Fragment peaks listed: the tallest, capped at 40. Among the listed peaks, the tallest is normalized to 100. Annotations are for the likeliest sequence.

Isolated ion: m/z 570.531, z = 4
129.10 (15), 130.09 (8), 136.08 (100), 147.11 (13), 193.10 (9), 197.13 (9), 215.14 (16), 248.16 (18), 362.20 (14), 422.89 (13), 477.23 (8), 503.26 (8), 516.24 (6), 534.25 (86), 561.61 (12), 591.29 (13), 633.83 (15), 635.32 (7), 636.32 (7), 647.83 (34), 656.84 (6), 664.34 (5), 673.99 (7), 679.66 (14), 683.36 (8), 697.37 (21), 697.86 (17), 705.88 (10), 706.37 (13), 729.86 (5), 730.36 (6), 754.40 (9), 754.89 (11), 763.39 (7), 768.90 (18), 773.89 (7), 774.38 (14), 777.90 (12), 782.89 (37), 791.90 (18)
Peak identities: 129.10 y1-H2O, 130.09 y1-NH3, 136.08 Imm-Y, 147.11 y1, 215.14 a2, 248.16 y2, 362.20 y3, 477.23 y4, 516.24 y5-H2O, 534.25 y5, 591.29 b9-H2O 2+, 647.83 b10-H2O 2+, 656.84 b10 2+, 679.66 y17 3+, 706.37 b11 2+, 763.39 b12 2+, 782.89 b13-H2O 2+, 791.90 b13 2+
Match: ELMNDRHRFIVNGYGDNTK [0.99]
Elemental formula: C97H151N31O31S
Matched intensity: 65%
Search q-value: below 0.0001
Protein match: Tight junction protein ZO-1-like isoform X1 (LOC113499368, A0A7E5W4N3)
Position in protein: 86-104
Taxon: Trichoplusia ni
Measured neutral mass: 2278.095 Da
Order taken from the database: E1-L2, M3-I10

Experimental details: Organism of origin: Trichoplusia ni. Conditions of this sample: strain: High Five cells; material: purified recombinant human UBR4/KCMF1/CALM1 complex with copurified insect proteins; extract: HisTrap affinity and size-exclusion purification. Enzymatic digestion was performed using trypsin. Spectra from Orbitrap Exploris 480, fragmentation method HCD.